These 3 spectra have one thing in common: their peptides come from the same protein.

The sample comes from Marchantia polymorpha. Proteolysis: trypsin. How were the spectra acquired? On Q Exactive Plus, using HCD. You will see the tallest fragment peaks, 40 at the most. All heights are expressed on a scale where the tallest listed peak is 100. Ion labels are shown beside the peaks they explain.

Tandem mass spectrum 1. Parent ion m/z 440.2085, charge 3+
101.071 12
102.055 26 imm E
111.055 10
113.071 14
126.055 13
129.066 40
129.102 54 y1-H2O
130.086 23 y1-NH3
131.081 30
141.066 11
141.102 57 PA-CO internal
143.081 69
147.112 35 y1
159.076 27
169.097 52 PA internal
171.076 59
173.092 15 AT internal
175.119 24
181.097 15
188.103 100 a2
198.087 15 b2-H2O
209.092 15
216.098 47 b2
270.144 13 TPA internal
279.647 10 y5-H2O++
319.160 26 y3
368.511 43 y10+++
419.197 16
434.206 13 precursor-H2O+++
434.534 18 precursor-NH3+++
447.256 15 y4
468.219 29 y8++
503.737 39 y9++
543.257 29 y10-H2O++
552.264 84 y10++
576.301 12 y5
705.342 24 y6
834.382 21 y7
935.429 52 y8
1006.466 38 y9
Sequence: NTPATEEEKGDK, 99%

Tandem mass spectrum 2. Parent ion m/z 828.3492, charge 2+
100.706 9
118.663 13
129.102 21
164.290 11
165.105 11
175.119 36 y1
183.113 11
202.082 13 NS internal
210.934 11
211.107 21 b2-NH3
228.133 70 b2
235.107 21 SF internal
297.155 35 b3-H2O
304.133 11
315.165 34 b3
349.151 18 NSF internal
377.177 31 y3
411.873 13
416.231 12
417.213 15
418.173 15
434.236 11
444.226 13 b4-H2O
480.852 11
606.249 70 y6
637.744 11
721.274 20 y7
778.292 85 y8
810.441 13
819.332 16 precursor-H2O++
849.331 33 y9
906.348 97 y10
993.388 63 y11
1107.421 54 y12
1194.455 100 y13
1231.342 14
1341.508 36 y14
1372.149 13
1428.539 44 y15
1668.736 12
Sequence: INSFSNSGAGDGGDSDR, 99%

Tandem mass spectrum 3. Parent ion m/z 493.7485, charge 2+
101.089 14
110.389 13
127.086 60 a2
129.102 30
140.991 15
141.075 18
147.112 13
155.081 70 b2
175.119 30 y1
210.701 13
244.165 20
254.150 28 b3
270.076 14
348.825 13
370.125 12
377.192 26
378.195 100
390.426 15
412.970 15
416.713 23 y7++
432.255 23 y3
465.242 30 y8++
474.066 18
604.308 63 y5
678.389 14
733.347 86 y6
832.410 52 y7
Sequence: GPVEGDKER, 99%

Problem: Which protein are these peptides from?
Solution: BZIP domain-containing protein (AXG93_942s1220, A0A176WBM1).

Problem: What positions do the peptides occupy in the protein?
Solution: INSFSNSGAGDGGDSDR (388-404), GPVEGDKER (442-450), NTPATEEEKGDK (468-479).

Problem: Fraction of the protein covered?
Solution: 38 of the 817 residues, or 5%.